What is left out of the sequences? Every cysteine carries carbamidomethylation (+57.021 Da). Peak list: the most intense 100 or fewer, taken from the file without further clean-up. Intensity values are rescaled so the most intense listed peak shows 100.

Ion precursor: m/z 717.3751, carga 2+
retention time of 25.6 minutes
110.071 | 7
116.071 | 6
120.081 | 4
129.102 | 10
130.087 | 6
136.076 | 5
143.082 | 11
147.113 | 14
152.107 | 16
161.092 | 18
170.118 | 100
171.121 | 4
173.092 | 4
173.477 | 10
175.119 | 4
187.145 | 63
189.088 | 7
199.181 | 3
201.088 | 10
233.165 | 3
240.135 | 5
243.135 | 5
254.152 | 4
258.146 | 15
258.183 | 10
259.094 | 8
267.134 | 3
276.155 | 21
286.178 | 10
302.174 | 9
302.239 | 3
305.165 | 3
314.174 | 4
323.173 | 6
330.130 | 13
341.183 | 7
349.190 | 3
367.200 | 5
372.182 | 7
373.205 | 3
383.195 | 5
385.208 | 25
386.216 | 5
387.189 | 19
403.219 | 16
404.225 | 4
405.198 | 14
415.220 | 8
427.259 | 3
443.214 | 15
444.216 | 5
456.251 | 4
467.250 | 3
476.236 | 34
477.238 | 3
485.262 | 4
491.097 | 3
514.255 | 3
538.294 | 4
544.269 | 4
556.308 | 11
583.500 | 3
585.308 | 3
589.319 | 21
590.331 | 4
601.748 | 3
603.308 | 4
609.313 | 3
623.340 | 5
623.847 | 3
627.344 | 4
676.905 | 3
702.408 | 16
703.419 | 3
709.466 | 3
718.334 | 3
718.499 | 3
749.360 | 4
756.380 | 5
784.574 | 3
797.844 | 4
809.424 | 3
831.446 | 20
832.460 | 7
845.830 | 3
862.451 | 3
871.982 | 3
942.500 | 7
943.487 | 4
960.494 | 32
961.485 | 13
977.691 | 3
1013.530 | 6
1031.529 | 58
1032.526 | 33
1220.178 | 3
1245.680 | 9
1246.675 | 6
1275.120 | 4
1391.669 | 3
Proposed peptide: TSK[hydroxyisobutyryl]AEELLAEEK
Reliability: highly likely
Formula: C61H104N14O25 | Theoretical neutral mass: 1432.7297 Da | Intensity explained: 49% | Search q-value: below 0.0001 | Taxon: Mus musculus
What each peak is:
147.113  y1
276.155  y2
405.198  y3
476.236  y4
589.319  y5
702.408  y6
831.446  y7
960.494  y8
1031.529  y9
1245.680  y10
623.340  y10++
189.088  b2
403.219  b3
603.308  b5
129.102  y1-H2O
130.087  y1-NH3
258.146  y2-H2O
387.189  y3-H2O
1013.530  y9-H2O
385.208  b3-H2O
456.251  b4-H2O
161.092  a2
314.174  LAE internal
330.130  AEE internal
415.220  K[hydroxyisobutyryl]AE internal
427.259  ELLA internal
443.214  AEEL internal
485.262  EELL internal
404.225  b3 13C
444.216  AEEL internal 13C
477.238  y4 13C
623.847  y10++ 13C
1032.526  y9 13C
1246.675  y10 13C

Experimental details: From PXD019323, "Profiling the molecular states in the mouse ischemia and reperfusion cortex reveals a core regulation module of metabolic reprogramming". The sample is from Mus musculus. The proteins had been digested by trypsin. Acquisition: HCD on Q Exactive Plus.